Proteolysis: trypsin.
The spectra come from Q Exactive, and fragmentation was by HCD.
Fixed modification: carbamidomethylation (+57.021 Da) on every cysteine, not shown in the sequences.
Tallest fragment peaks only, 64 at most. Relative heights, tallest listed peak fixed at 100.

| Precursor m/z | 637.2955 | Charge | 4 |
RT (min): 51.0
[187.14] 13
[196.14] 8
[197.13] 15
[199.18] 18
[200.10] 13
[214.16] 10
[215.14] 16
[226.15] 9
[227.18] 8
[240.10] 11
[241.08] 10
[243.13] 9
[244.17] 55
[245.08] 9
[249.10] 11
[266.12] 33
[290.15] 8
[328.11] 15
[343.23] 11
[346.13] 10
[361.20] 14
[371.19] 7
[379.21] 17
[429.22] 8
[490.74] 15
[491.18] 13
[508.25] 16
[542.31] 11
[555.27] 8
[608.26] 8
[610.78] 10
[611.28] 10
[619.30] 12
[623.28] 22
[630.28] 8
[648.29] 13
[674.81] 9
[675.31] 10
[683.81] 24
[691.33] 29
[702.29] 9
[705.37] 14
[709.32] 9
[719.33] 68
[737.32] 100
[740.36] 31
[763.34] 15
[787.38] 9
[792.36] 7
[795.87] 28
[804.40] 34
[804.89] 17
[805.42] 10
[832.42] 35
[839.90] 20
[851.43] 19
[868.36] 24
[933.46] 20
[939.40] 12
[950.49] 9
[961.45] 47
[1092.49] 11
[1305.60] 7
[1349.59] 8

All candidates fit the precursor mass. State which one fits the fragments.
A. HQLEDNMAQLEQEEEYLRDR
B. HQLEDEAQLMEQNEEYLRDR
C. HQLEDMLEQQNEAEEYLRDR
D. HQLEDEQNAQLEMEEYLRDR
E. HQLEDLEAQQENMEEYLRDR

The answer is A. The matched b and y ions number 16 for A, 7 for B, 8 for C, 7 for D and 7 for E.

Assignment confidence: secure, 99%
Matched peaks: [(737.32, "b6"), (719.33, "b12^2+"), (266.12, "b2"), (740.36, "y11^2+"), (795.87, "y12-NH3^2+"), (683.81, "y10^2+"), (868.36, "b7"), (623.28, "b5"), (839.90, "y13^2+"), (851.43, "y6"), (379.21, "b3"), (508.25, "b4"), (215.14, "internal LE-CO"), (490.74, "y7^2+"), (361.20, "b3-H2O"), (705.37, "y5-NH3"), (200.10, "internal AQ"), (619.30, "y9^2+"), (939.40, "b8"), (542.31, "y4-NH3"), (249.10, "b2-NH3"), (1092.49, "y8-NH3"), (611.28, "y9-NH3^2+ iso1"), (675.31, "y10-NH3^2+"), (610.78, "y9-NH3^2+"), (243.13, "internal LE"), (709.32, "a6"), (674.81, "y10-H2O^2+"), (245.08, "internal ED"), (429.22, "y3-NH3"), (555.27, "y8^2+"), (1349.59, "y10-NH3"), (290.15, "y2"), (371.19, "internal QLE")]